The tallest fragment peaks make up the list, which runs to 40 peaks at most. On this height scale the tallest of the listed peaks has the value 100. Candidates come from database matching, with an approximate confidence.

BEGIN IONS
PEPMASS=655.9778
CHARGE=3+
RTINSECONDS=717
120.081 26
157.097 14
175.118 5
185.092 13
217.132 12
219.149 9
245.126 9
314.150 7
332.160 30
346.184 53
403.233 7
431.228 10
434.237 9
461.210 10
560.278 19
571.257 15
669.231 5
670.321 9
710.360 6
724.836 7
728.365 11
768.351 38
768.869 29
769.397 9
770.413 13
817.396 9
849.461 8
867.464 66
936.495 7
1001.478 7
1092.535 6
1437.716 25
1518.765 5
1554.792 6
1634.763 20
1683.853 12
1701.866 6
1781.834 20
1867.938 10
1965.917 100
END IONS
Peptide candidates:
#1 SPFVSNGSRS(+79.97)PPLVDGNR: high, 85%
#2 SPFVSNGS(+79.97)RSPPLVDGNR: very low, 10%
These differ only in where the modification sits.
Mods: phosphorylation on S10
Backbone bonds with an ion: 10 of 17
Measured neutral mass: 1964.912 Da
Labelled peaks (first sequence): prec+ (1965.92), y8+ (867.46), y3+ (346.18), y14++ (768.35), b3+ (332.16), imm. F (120.08), y14-H3PO4+ (1437.72), y16+ (1781.83), y15+ (1634.76), y5+ (560.28), a2+ (157.10), y7+ (770.41), b2+ (185.09), y16-H3PO4+ (1683.85), internal-PF-CO (217.13), b4+ (431.23), y4+ (461.21), internal-PF (245.13), y8++ (434.24), y8-H2O+ (849.46), b10-H3PO4+ (1001.48), a4+ (403.23), b3-H2O+ (314.15), y13++ (724.84), y9-H3PO4+ (936.50), y1+ (175.12)

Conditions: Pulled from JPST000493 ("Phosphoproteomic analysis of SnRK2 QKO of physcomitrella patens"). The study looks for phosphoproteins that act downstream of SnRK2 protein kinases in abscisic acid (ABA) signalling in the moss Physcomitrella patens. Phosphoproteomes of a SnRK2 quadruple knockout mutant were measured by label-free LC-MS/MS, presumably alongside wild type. Conditions of this sample: organism: Physcomitrella patens. The digestion used trypsin. Spectra were acquired on TripleTOF 5600.